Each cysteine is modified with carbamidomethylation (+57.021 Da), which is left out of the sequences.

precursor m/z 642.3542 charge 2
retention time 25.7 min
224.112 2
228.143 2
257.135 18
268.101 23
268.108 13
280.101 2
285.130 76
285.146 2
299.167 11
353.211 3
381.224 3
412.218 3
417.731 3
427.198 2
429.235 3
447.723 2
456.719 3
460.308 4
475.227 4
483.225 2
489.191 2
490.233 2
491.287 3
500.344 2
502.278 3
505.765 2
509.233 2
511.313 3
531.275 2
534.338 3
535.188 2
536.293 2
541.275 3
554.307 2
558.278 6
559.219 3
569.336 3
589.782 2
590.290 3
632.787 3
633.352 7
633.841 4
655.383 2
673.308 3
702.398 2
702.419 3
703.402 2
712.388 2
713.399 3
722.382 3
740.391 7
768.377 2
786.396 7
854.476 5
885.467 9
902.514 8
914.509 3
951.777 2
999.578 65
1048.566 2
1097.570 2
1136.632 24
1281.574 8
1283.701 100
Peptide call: FHPTVNQSILK - firm, 99%
Monoisotopic mass: 1282.7034 Da; Mass error: -7.4 ppm; Intensity explained: 62%; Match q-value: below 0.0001
Fragment ions:
1283.701 parent
285.130 b2
999.578 y9
1136.632 y10
257.135 a2
902.514 y8
633.352 parent-H2O++
633.841 parent-NH3++
460.308 y4
491.287 y9-H2O++
702.419 y6
412.218 internal PTVN
483.225 b4

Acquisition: Protein cleavage by trypsin.